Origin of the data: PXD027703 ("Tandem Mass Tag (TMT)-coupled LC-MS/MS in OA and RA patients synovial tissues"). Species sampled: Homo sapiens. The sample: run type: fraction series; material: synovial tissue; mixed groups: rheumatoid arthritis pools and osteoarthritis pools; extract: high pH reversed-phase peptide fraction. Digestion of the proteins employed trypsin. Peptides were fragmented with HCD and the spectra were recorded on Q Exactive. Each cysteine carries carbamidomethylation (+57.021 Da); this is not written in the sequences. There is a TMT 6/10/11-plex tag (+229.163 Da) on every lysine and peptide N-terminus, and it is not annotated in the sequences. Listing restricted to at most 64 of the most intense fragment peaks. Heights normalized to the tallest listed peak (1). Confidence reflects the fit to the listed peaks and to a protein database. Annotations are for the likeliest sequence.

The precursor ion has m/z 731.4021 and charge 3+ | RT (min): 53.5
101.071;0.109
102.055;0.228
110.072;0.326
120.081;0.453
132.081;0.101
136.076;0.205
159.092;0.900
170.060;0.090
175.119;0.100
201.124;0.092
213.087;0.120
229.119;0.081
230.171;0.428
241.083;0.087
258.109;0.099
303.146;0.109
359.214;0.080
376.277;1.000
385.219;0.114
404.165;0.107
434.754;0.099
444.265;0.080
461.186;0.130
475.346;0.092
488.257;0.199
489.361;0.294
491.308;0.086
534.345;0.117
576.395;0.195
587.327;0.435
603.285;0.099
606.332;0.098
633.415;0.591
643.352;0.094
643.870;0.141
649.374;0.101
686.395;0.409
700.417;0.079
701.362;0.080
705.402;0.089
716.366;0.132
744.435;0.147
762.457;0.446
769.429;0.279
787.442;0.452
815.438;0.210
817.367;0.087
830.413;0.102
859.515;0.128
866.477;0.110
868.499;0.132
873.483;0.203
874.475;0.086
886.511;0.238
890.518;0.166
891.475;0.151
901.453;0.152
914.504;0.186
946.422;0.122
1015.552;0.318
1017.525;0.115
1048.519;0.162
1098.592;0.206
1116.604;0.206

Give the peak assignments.
y1 376.277 | imm W 159.092 | y4 633.415 | b5 787.442 | y5 762.457 | b3 587.327 | cleaved tag 230.171 | b4 686.395 | b7 1015.552 | y2 489.361 | b5-H2O 769.429 | b6 886.511 | imm E 102.055 | b8-H2O 1098.592 | b8 1116.604 | y6-NH3 873.483 | b2 488.257 | y3 576.395 | y6 890.518 | b6-H2O 868.499 | imm Q 101.071 | internal QE 258.109 | internal VT 201.124 | internal EV 229.119 | b1 359.214

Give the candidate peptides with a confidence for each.
EEVVTVETWQEGSLK
Estimated probability: 99%